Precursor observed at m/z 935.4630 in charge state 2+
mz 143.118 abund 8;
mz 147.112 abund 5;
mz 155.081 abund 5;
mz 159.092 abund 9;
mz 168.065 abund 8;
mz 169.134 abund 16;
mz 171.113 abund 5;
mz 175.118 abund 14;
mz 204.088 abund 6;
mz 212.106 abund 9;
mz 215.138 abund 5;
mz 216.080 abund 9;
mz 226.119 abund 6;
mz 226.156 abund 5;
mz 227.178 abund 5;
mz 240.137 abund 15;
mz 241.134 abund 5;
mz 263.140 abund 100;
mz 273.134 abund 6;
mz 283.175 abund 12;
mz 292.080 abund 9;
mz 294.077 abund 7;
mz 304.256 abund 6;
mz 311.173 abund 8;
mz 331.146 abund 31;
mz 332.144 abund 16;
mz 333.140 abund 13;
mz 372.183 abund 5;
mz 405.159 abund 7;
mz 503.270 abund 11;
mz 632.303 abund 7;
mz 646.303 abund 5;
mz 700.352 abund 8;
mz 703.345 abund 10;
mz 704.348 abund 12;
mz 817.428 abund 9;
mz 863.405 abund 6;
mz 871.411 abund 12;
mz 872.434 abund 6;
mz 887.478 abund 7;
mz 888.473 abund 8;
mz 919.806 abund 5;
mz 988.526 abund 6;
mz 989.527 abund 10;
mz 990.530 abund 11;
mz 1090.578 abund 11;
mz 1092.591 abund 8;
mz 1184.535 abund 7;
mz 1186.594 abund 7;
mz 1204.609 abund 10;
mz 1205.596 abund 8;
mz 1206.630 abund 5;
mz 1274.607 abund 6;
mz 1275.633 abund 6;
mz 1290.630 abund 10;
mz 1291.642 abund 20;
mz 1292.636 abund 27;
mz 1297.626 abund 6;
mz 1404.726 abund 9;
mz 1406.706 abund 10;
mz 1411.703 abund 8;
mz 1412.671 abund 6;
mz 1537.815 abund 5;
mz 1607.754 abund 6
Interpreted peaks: internal GGP = 212.106 | b2 = 226.156 | y2 = 263.140 | internal GGPV = 311.173 | internal C[Carbamidomethyl]GL = 331.146 | b7 = 700.352 | b8 = 863.405 | y10-H2O = 989.527 | y10-H2O isotope = 990.530 | b11 = 1184.535 | b12 = 1297.626
Best candidate: KPC[Carbamidomethyl]GLGSYYGTIGGPVPF (very likely)
Formula: C87H128N20O24S | Theoretical neutral mass: 1868.9131 Da | Bond coverage: 6 of 17 | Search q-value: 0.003 | From protein: Cilia-and flagella-associated protein 96 (CFAP96, A7E2U8) | Location: 106-123 | Organism: Homo sapiens | Measured neutral mass: 1868.911 Da | Specificity: one end was not made by the enzyme

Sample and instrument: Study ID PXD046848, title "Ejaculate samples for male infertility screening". The specimen is from Homo sapiens. Recorded for this sample: material: spermatozoa; clinical group: healthy normozoospermic fertile. The proteins underwent trypsin digestion. MS/MS acquired on Q Exactive HF.